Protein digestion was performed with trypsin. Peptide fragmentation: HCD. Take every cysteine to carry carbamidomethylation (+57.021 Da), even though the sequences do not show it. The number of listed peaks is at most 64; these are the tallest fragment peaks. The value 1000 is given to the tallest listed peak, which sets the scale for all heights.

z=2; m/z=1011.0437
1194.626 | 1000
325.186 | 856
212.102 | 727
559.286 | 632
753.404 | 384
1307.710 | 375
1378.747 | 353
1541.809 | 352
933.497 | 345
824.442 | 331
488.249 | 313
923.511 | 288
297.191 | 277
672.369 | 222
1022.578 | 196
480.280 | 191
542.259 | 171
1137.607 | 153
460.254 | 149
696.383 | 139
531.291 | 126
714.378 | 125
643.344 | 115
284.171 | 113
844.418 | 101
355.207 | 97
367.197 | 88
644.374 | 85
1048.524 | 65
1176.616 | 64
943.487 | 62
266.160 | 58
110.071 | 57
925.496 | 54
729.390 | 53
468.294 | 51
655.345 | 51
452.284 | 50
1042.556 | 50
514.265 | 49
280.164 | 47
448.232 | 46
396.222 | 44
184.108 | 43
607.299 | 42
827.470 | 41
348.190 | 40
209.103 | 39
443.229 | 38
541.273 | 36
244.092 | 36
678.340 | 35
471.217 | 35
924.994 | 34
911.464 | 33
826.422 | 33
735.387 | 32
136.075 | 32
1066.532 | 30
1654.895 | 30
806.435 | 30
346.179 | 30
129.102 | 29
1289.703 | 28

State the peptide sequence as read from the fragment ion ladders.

The precursor at m/z 1011.0437 with charge 2+ has a neutral mass of 2020.073 Da.

y series, C-terminal residue first, counted from water plus a proton (19.018):
y2 284.171: +265.153 = maybe H + K; order not shown
y3 355.207: +71.036 = A
y4 468.294: +113.087 = L/I
y6 696.383: +228.089 = maybe M + P, or N + N; order not shown
y7 753.404: +57.021 = G
y8 824.442: +71.038 = A
y9 923.511: +99.069 = V
y10 1022.578: +99.067 = V
y11 1137.607: +115.029 = D
y12 1194.626: +57.019 = G
y13 1307.710: +113.084 = L/I
y14 1378.747: +71.037 = A
y15 1541.809: +163.062 = Y
y16 1654.895: +113.086 = L/I
Last y ion to MH+: 366.19 = a stretch of undetermined residues

b series, N-terminal residue first, counted from a proton (1.007):
b ion 367.197: +366.190 = a stretch of undetermined residues
b ion 480.280: +113.083 = L/I
b ion 643.344: +163.064 = Y
b ion 714.378: +71.034 = A
b ion 827.470: +113.092 = L/I

Partial sequence: [366.190 Da]LYALGDVVAG[228.089 Da]LA[265.153 Da]. L stands for leucine or isoleucine, which have the same mass.

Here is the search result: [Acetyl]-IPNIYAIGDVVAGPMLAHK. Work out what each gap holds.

366.190 Da is [Acetyl]-IPN, whose residues add up to 366.190.
228.089 Da is PM, whose residues add up to 228.093.
265.153 Da is HK, whose residues add up to 265.154.
Calculated mass 2020.082 Da; observed 2020.073 Da.

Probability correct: 99%
Interpreted peaks: [(1194.626, "y12"), (325.186, "internal-PNI"), (212.102, "internal-PN"), (559.286, "internal-PNIYA"), (753.404, "y7"), (1307.710, "y13"), (1378.747, "y14"), (1541.809, "y15"), (933.497, "y18(2+)"), (824.442, "y8"), (488.249, "internal-PNIY"), (923.511, "y9"), (672.369, "internal-PNIYAI"), (1022.578, "y10"), (480.280, "b4"), (1137.607, "y11"), (696.383, "y6"), (714.378, "b6"), (643.344, "b5"), (284.171, "y2"), (355.207, "y3"), (367.197, "b3"), (1176.616, "y12-18"), (266.160, "y2-18"), (110.071, "immonium H"), (468.294, "y4"), (452.284, "a4"), (184.108, "internal-PN-28"), (827.470, "b7"), (348.190, "internal-IYA"), (209.103, "internal-AH"), (136.075, "immonium Y"), (1654.895, "y16"), (129.102, "y1-18"), (1289.703, "y13-18")]